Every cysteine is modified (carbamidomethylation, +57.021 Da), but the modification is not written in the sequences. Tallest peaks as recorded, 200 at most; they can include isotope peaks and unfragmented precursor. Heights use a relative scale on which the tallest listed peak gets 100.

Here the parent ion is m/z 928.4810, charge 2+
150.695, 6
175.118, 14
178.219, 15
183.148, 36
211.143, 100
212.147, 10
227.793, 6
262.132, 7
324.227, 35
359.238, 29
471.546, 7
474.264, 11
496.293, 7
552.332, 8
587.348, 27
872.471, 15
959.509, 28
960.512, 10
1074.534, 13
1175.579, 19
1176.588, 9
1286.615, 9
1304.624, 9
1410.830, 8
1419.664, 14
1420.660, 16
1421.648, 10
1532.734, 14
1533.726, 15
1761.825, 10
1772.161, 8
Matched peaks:
175.118: y1
359.238: y3
474.264: y4
587.348: y5
872.471: y8
959.509: y9
1074.534: y10
1175.579: y11
1304.624: y12
1419.664: y13
1532.734: y14
211.143: b2
324.227: b3
552.332: b5
1286.615: y12-18
183.148: a2
212.147: b2 iso1
960.512: y9 iso1
1176.588: y11 iso1
1420.660: y13 iso1
1533.726: y14 iso1
Leading candidate: [Delta:H(2)C(2)]-LAILDETDSGLDIDALR
Est. probability: 85%
Modified residues: an acetaldehyde adduct on the N-terminus | Calculated mass: 1854.9575 Da | Error: -5.4 ppm | Cleavages seen: 12 of 16 | From protein: FeS assembly ATPase SufC (Fjoh_1182, A5FKQ6) | Location: 166-182 | Taxon: Flavobacterium johnsoniae

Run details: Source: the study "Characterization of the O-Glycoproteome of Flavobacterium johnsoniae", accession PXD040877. The sample was obtained from Flavobacterium johnsoniae UW101. Conditions of this sample: strain: UW101; material: soluble fraction; extract: SDS-PAGE gel bands, trypsin digest. Protease for the digest: trypsin. These spectra were measured on Orbitrap Fusion Lumos.